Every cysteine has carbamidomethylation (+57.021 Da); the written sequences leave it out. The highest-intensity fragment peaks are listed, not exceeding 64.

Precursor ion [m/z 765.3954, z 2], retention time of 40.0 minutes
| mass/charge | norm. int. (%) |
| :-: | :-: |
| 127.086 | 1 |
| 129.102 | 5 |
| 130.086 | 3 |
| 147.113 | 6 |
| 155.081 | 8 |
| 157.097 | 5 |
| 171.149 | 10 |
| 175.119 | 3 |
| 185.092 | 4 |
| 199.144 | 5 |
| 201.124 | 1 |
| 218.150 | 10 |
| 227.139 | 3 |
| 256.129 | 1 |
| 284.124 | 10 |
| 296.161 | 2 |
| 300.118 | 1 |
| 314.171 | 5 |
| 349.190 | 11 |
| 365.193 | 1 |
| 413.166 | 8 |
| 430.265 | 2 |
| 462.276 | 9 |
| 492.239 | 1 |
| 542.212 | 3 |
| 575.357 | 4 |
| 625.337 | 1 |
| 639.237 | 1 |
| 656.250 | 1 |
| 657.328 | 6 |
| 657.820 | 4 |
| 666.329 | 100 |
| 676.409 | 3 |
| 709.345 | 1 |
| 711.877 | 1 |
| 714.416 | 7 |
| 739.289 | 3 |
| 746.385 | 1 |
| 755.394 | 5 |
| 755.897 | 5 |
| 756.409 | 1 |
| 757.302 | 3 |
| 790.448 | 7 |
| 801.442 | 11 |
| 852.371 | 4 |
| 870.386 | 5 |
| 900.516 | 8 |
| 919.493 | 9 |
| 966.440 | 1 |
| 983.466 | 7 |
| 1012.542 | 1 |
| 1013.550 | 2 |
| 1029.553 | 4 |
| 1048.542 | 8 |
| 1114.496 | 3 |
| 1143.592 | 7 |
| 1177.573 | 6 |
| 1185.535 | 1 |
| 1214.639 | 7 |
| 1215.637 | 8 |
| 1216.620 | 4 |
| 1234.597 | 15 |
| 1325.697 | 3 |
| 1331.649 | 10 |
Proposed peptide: VVPGEEENTILMAK
Est. probability: 99%
Modified residues: none
Theoretical neutral mass: 1528.7807 Da
Precursor error: -2.9 ppm
Neutral mass: 1528.776 Da
Order not fixed by the main ion series: none
Fragment annotation: 127.086 [internal PG-CO] | 129.102 [y1-H2O] | 130.086 [y1-NH3] | 147.113 [y1] | 155.081 [internal PG] | 171.149 [a2] | 199.144 [b2] | 201.124 [y2-NH3] | 218.150 [y2] | 284.124 [internal PGE] | 349.190 [y3] | 413.166 [internal PGEE] | 462.276 [y4] | 542.212 [internal PGEEE] | 575.357 [y5] | 656.250 [internal PGEEEN] | 657.328 [y12-H2O 2+] | 657.820 [y12-NH3 2+] | 666.329 [y12 2+] | 676.409 [y6] | 790.448 [y7] | 919.493 [y8] | 1048.542 [y9] | 1177.573 [y10] | 1234.597 [y11] | 1331.649 [y12]

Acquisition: Source species: Homo sapiens. Note that fragmentation was by HCD.